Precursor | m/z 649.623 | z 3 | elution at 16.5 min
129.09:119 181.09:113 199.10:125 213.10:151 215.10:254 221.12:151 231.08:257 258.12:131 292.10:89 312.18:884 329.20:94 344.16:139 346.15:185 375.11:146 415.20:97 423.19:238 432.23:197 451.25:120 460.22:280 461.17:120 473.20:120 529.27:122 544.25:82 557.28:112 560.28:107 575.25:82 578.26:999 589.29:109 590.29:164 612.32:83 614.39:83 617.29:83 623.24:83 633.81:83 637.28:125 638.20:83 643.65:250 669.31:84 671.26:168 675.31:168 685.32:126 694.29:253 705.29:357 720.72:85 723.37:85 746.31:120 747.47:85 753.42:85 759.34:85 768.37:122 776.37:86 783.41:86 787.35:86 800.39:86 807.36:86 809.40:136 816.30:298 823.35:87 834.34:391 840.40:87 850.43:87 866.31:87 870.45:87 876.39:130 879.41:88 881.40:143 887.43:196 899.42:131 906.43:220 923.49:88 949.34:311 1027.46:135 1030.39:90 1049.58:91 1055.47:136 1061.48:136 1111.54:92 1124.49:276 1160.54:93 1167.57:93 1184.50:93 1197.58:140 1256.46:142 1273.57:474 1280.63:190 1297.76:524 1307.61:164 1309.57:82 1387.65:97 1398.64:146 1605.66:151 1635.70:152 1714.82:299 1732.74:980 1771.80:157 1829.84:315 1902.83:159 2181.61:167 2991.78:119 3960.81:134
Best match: VDPTFNPNIDEDYDHR
Confidence in the match: 0.99
Chemical formula: C84H119N23O31
Explained intensity: 38%
Cleavages seen: 8 of 15
Protein match: Pecanex-like protein 1 (PCNX1, Q96RV3)
Location: 1738-1753
Order not shown by the fragments: V1-D2, P3-F5, P7-I9, Y13-D14, H15-R16
Ion assignments: 578.26 y14^3; 1732.74 y14; 312.18 y2; 1273.57 y10; 834.34 y6; 705.29 y5; 1829.84 y15-H2O; 949.34 y7; 816.30 y6-H2O; 460.22 internal PTFN; 215.10 b2; 694.29 y11^2; 590.29 y4; 1635.70 b14; 637.28 y10^2; 557.28 internal PTFNP; 560.28 b5; 759.34 y12-NH3^2

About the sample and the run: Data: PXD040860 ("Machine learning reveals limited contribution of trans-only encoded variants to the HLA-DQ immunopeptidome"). Derived from Homo sapiens. Undigested sample; no protease applied. Instrument | TripleTOF 5600.